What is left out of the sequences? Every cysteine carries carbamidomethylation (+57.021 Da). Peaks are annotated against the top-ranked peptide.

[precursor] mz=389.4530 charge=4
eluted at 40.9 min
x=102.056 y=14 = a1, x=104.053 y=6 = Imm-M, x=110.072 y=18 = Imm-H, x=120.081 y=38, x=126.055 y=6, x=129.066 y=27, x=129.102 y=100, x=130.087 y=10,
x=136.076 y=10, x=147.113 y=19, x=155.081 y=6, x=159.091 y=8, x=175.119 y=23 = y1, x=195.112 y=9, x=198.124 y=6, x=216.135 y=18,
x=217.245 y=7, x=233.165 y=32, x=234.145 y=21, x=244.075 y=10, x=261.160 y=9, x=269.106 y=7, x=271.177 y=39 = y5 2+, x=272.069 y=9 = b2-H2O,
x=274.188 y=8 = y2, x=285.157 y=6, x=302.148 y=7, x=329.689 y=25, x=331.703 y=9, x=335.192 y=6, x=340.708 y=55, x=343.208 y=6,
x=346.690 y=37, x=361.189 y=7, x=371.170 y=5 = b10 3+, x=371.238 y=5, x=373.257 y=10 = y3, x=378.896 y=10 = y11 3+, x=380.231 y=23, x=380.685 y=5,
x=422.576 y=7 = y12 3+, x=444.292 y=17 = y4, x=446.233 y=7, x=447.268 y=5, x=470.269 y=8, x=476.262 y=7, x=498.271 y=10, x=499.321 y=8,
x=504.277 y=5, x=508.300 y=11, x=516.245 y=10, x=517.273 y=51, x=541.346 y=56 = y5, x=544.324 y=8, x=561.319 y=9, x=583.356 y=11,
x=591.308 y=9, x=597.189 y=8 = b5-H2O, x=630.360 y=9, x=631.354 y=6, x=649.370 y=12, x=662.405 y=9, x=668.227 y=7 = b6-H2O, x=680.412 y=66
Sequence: ECMHGALSKPAVVR (near certain)
Mods: only the fixed ones | Molecular formula: C65H111N21O19S2 | Calculated monoisotopic mass: 1553.7807 Da | Precursor mass error: +1.4 ppm | Share of listed intensity explained: 23% | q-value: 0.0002 | Protein: Isoform 2 of Ubiquitin-associated protein 2-like (Ubap2l, Q80X50-2) | Residues: 149-162 | Taxon: Mus musculus | Observed mass: 1553.783 Da

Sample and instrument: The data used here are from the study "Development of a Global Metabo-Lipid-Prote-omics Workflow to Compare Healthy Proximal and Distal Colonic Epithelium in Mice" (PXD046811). Sample origin: Mus musculus. Recorded for this sample: genotype: wild type; health: healthy. The protein sample was treated with trypsin for digestion. The fragmentation method was HCD, and the measurements were made on Q Exactive HF-X.